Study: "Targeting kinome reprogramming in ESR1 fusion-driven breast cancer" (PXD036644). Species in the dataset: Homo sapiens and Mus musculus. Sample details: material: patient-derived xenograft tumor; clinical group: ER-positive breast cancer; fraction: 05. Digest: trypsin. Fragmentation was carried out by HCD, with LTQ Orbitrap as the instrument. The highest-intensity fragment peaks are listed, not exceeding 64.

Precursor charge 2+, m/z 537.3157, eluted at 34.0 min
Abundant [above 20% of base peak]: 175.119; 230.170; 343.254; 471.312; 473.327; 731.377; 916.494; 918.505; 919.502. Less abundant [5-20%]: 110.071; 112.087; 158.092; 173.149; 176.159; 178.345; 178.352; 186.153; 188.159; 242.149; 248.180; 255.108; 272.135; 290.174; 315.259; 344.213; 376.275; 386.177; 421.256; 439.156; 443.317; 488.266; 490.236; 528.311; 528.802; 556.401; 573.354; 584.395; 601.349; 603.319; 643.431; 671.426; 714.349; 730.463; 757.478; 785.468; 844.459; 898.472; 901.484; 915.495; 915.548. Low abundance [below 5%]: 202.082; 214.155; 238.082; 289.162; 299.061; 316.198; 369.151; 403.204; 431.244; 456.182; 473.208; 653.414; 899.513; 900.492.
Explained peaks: 112.087 (immonium R-NH3) | 158.092 (y1-NH3) | 175.119 (y1) | 230.170 (intact tag) | 272.135 (y2-NH3) | 289.162 (y2) | 315.259 (a1) | 343.254 (b1) | 386.177 (y3-NH3) | 403.204 (y3) | 443.317 (a2) | 471.312 (b2) | 473.208 (y4-NH3) | 490.236 (y4) | 528.311 (p-H2O++) | 528.802 (p-NH3++) | 556.401 (a3) | 584.395 (b3) | 603.319 (y5) | 643.431 (a4) | 653.414 (b4-H2O) | 671.426 (b4) | 714.349 (y6-NH3) | 731.377 (y6) | 757.478 (a5) | 785.468 (b5) | 899.513 (b6)
Best hit: (+229.16)-LQISNNR, 0.99
Elemental formula: C42[13C]4H81N14[15N]O14
Calculated mass: 1072.6192 Da
Precursor mass error: -2.2 ppm
Bonds covered: 6 of 6
Neutral mass: 1072.617 Da
Termini: one end was not made by the enzyme